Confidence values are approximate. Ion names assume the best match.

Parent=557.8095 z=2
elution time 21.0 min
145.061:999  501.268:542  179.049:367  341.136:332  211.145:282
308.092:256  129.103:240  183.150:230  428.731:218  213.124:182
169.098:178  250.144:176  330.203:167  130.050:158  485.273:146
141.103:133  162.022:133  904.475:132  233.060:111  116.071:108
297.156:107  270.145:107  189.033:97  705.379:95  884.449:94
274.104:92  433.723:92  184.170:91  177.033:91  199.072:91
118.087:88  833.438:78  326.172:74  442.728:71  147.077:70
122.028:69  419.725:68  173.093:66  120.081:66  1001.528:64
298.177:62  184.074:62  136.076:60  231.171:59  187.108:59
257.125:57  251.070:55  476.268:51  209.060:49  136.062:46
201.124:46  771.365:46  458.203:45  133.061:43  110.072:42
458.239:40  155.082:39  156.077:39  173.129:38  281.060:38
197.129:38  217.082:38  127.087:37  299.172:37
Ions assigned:
| m/z | ion |
|---|---|
| 118.09 | y1 +V |
| 231.17 | y2 +I |
| 705.38 | y7 |
| 833.44 | y8 +Q |
| 904.48 | y9 +A |
| 1001.53 | y10 +P |
| 501.27 | y10^2+ |
| 211.15 | b2 +IP |
| 884.45 | b9 |
| 442.73 | b9^2+ |
| 433.72 | b9-H2O^2+ |
| 183.15 | a2 |
| 297.16 | PAQ internal |
Top hit: IPAQSKDGSIV
Confidence in the match: very strong, 99%
Mods: none
Calculated mass: 1113.6030 Da
Bond coverage: 6 of 10
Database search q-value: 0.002
Species: Mus musculus
Observed mass: 1113.604 Da
Residues the ladder does not order: S5-S9

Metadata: The biological material was derived from Mus musculus. Experimental condition: material: liver; strain: C57BL/KS; genotype: Lepr db/+; health: lean control; time: age 15 weeks. The peptides were analyzed without enzymatic digestion. Frag. method: HCD.